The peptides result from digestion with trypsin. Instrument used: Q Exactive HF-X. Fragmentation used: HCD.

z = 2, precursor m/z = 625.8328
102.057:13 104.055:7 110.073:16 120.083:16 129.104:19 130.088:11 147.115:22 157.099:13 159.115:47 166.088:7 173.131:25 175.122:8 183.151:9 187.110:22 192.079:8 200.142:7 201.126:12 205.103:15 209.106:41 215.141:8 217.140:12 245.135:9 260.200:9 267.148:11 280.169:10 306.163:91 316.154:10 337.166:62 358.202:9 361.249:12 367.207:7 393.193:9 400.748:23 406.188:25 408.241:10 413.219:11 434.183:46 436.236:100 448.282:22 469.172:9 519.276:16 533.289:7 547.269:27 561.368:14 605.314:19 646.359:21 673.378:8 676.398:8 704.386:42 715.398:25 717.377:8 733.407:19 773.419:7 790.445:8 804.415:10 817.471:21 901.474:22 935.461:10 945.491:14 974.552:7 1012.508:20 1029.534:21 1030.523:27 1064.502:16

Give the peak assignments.
436.236 → int(ANHI)
306.163 → y2
434.183 → b4
704.386 → y6
547.269 → b5
406.188 → a4
817.471 → y7
605.314 → y5
519.276 → a5
110.073 → H immonium
945.491 → b9
175.122 → y1
717.377 → b7
104.055 → M immonium

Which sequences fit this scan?
(-17.03)-QANHIVALDMR (0.90)

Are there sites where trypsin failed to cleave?
None were missed.

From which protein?
Ribosomal silencing factor RsfS (rsfS, A0A9Q3SZ21, Leuconostoc gasicomitatum), residues 22 to 32.

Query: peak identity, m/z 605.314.
Peak m/z 605.314 -> y5: the last 5 residues (ALDMR), charge 1+.